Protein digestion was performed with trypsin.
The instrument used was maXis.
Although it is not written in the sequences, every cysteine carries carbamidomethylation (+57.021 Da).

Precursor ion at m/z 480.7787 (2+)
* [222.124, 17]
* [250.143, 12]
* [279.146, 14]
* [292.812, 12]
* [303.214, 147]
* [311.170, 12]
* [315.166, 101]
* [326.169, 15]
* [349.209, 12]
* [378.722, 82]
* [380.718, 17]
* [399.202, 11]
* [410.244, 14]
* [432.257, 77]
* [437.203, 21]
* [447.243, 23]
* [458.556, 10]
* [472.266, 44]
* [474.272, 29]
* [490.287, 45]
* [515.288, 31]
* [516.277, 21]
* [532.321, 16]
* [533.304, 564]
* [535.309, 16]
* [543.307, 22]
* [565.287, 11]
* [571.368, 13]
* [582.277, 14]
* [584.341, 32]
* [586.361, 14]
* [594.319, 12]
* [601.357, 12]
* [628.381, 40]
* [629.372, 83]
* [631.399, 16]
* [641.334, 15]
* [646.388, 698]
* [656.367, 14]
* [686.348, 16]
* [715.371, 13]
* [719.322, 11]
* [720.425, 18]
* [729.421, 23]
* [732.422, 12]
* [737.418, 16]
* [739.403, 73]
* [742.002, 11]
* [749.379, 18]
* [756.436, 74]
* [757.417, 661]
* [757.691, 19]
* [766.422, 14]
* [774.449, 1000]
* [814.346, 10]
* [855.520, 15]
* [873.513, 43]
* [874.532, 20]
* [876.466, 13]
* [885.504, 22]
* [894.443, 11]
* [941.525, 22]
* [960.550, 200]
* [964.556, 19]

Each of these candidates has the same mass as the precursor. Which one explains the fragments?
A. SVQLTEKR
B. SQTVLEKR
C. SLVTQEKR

A fits best.

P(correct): 0.99
Identified fragments:
y2	303.21
y3	432.26
y4	533.30
y5	646.39
y6	774.45
y7	873.51
b3	315.17
y4-H2O	515.29
y4-NH3	516.28
y5-H2O	628.38
y6-H2O	756.44
y6-NH3	757.42
y6-H2O++	378.72
b4-H2O	410.24
precursor-NH3++	472.27
precursor	960.55